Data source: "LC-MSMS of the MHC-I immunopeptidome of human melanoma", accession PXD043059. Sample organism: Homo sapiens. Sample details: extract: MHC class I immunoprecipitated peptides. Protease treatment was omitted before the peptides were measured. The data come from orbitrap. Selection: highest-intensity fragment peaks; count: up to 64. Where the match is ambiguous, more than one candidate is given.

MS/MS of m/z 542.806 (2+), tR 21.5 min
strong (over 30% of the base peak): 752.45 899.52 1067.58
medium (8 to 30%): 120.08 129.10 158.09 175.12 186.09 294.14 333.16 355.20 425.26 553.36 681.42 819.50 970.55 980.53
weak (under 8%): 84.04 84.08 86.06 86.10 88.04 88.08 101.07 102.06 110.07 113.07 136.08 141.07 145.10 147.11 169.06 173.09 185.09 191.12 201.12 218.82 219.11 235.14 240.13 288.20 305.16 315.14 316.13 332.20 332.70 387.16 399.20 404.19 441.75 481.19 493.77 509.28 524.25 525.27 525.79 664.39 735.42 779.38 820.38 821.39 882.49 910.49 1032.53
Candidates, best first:
  NAFAQKHLR - 0.99
Elemental formula: C48H77N17O12
Monoisotopic mass: 1083.5938 Da
Residues the ladder does not order: N1-A2
Assignments: 84.04 Q-NH3 immonium; 84.08 K-NH3 immonium; 86.10 L/I immonium; 101.07 Q immonium; 110.07 H immonium; 120.08 F immonium; 158.09 a2; 169.06 b2-NH3; 175.12 y1; 186.09 b2; 191.12 AF-CO internal; 219.11 AF internal; 288.20 y2; 305.16 a3; 315.14 b3-H2O; 316.13 b3-NH3; 332.70 y5-NH3++; 333.16 b3; 387.16 b4-NH3; 404.19 b4; 425.26 y3; 553.36 y4; 664.39 y5-NH3; 681.42 y5; 752.45 y6; 899.52 y7; 910.49 b8